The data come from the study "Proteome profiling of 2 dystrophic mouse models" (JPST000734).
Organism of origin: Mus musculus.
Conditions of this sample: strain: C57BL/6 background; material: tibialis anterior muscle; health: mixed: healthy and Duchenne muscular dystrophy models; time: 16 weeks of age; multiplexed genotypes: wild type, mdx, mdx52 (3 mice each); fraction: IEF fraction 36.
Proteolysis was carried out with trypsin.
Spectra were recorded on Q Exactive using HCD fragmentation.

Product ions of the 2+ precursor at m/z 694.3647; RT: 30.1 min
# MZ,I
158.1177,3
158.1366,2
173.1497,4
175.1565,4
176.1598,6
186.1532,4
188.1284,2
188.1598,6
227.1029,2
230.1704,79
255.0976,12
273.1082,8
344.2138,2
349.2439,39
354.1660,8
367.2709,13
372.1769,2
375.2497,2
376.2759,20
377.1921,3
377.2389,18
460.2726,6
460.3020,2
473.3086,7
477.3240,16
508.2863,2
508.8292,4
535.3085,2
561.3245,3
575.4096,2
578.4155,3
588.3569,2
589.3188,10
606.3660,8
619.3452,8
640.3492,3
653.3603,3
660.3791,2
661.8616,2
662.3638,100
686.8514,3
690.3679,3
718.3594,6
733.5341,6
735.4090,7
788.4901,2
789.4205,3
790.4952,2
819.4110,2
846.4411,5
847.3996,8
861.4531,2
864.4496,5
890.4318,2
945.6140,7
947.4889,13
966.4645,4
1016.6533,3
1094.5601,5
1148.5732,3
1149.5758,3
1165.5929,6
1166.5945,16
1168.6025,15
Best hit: (tmt)-FM(ox)EEETK(tmt) (99%)
Elemental formula: C55[13C]8H100N10[15N]2O20S
Monoisotopic mass: 1386.7107 Da
Precursor error: +3.0 ppm
Explained intensity: 62%
Backbone bonds with an ion: 6 of 6
Neutral mass: 1386.715 Da
Residues the ladder does not order: none
Fragment annotation: {"intact tag": 230.1704, "a1+": 349.2439, "y1+": 376.2759, "b1+": 377.2389, "b2-CH4SO+": 460.2726, "y2-NH3+": 460.3020, "y2+": 477.3240, "y3-H2O+": 588.3569, "b3-CH4SO+": 589.3188, "y3+": 606.3660, "parent-CH4SO++": 662.3638, "b4-CH4SO+": 718.3594, "y4+": 735.4090, "y5-H2O+": 846.4411, "b5-CH4SO+": 847.3996, "y5+": 864.4496, "y6-CH4SO+": 947.4889}